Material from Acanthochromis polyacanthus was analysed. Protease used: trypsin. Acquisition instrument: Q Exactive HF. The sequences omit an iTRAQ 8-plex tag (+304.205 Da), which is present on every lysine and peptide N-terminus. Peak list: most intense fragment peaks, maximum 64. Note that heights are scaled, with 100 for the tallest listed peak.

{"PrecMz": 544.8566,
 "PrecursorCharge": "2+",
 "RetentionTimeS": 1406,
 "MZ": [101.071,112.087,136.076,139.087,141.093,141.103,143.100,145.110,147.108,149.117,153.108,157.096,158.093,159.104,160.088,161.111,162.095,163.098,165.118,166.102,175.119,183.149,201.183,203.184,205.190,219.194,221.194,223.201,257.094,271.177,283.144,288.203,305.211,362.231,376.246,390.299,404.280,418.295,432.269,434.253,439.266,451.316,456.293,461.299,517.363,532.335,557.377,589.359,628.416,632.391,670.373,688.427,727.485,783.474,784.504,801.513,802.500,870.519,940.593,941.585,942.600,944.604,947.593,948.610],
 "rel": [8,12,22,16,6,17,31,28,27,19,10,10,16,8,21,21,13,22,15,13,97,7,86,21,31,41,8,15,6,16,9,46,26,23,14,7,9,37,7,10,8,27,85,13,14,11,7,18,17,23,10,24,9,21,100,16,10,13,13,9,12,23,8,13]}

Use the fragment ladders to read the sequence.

Charge 2+ and m/z 544.8566 put the neutral mass of the precursor at 1087.699 Da.

Here is the y series, read from the C-terminus and starting from water plus a proton (19.018):
y1 175.119: +156.101 = R
y2 288.203: +113.084 = L/I
y? 557.377: +269.174 = perhaps L/I + R (order unknown)
y? 628.416: +71.039 = A
y? 727.485: +99.069 = V
Beyond the last y ion, up to the whole peptide (MH+): 361.22 = G with the terminal +304.21

Take a proton (1.007) as the start and read the b series from the N-terminus:
b1 362.231: +361.224 = G with the terminal +304.21
b2 461.299: +99.068 = V
b3 532.335: +71.036 = A
b4 589.359: +57.024 = G
b5 688.427: +99.068 = V
b6 801.513: +113.086 = L/I
Step from the last b ion to MH+ less water: 269.18 = perhaps L/I + R (order unknown)

Matched to GVAGVLLR, 1087.702 Da calc. The ladders do not distinguish L from I.

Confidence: 99%
What each peak is:
imm(R-NH3)	112.087
y1-NH3	158.093
y1	175.119
y2-NH3	271.177
y2	288.203
tag ion	305.211
b1	362.231
b2	461.299
b3	532.335
y5	557.377
b4	589.359
y6	628.416
b5	688.427
y7	727.485
b6	801.513